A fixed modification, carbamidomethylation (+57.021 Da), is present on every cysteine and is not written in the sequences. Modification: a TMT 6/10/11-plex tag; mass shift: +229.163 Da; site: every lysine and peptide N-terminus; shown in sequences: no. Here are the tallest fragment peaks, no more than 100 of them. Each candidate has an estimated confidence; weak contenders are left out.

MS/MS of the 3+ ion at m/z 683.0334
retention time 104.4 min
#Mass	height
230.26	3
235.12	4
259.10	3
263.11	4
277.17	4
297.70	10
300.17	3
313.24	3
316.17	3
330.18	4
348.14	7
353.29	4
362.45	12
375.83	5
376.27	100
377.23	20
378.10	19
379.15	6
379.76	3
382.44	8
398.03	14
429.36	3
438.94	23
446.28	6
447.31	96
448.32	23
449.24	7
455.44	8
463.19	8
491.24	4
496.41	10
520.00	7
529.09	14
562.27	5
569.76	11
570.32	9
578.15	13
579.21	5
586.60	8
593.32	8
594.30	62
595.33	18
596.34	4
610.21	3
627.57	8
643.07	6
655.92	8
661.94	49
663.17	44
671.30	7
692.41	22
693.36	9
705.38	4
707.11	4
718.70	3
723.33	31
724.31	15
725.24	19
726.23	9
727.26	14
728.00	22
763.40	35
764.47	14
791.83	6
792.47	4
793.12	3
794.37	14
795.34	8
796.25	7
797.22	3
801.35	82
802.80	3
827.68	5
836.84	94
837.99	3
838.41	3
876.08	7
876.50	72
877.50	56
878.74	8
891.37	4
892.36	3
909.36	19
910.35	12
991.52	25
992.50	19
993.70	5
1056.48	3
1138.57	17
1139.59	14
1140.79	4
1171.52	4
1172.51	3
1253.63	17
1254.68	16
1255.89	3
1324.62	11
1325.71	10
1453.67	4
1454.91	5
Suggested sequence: LSYVALDFDAEM(+15.99)AK (0.50); LSYVAIDFDAEM(+15.99)AK (0.50)
The I/L forms fit the peaks equally well.
Observed mass: 2046.078 Da
Peak assignments (first sequence):
y4²⁺: 362.45
y1: 376.27
y1 M+1: 377.23
b5²⁺: 382.44
y2-H2O: 429.36
b6²⁺: 438.94
y2: 447.31
y2 M+1: 448.32
y6²⁺: 455.44
b7²⁺: 496.41
y7²⁺: 529.09
b8²⁺: 569.76
y8²⁺: 586.60
b3: 593.32
y3: 594.30
y3 M+1: 595.33
b9²⁺: 627.57
b4: 692.41
b4 M+1: 693.36
y4-H2O: 705.38
y4: 723.33
y4 M+1: 724.31
b11²⁺: 727.26
y11²⁺: 728.00
b5: 763.40
b5 M+1: 764.47
b12-H2O²⁺: 791.83
y5: 794.37
y5 M+1: 795.34
b12²⁺: 801.35
b13²⁺: 836.84
b6: 876.50
y6-H2O: 891.37
y6: 909.36
y6 M+1: 910.35
b7: 991.52
b7 M+1: 992.50
y7: 1056.48
b8: 1138.57
b8 M+1: 1139.59
y8: 1171.52
y8 M+1: 1172.51
b9: 1253.63
b9 M+1: 1254.68
b10: 1324.62
b10 M+1: 1325.71
b11: 1453.67

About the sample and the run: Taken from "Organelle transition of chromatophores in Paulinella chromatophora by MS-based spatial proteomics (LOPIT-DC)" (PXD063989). Organism: Paulinella chromatophora. Bead-beating lysis, differential centrifugation into 10 fractions plus lysate; protein aggregation capture with trypsin digestion; TMT 11-plex labelling and pooling; 8 peptide fractions by BioSPE PepFrac tips; Orbitrap Fusion Lumos. Sample details: material: cells; channels: 10 differential centrifugation fractions plus whole cell lysate. Proteolysis was carried out with trypsin. How were the spectra acquired? On Orbitrap Fusion Lumos, using CID. The fragment scans are low resolution (about ±0.5 m/z).